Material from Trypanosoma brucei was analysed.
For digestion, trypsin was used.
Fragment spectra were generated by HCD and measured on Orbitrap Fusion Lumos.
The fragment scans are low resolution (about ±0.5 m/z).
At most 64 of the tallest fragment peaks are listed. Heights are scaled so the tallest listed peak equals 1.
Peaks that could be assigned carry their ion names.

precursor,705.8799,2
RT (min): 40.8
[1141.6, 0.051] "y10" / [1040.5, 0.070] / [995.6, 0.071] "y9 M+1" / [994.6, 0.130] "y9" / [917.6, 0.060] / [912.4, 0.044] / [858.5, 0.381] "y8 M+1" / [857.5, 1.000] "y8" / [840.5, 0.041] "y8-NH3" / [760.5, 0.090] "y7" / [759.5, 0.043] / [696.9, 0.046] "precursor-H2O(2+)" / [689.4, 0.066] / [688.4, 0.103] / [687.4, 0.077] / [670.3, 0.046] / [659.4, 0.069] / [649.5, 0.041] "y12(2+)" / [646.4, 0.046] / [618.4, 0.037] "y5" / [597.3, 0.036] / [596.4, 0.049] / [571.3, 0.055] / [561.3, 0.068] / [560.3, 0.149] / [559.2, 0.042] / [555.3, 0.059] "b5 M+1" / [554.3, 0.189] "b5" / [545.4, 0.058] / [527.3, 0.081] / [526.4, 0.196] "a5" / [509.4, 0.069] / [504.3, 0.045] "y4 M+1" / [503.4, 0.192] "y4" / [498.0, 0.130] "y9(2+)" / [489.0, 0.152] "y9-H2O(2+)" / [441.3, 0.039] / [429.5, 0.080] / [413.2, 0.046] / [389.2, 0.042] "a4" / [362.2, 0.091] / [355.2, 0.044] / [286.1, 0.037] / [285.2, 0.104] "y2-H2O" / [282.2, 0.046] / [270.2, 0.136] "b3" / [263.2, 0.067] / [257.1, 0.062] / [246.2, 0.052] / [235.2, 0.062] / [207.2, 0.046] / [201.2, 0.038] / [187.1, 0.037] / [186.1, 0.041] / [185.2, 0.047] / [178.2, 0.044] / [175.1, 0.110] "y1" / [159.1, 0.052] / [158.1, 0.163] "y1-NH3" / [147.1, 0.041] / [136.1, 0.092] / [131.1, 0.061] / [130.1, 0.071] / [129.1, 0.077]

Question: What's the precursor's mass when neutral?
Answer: Taking the proton mass 1.00728 off the m/z and then multiplying by 2 gives 1409.745 Da.

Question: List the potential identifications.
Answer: LGVFHPAADLSQR 0.99

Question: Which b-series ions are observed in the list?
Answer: b3 and b5.

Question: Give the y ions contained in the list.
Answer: y1, y4, y5, y7, y8, y9, y10 and y12.

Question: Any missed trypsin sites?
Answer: No, none.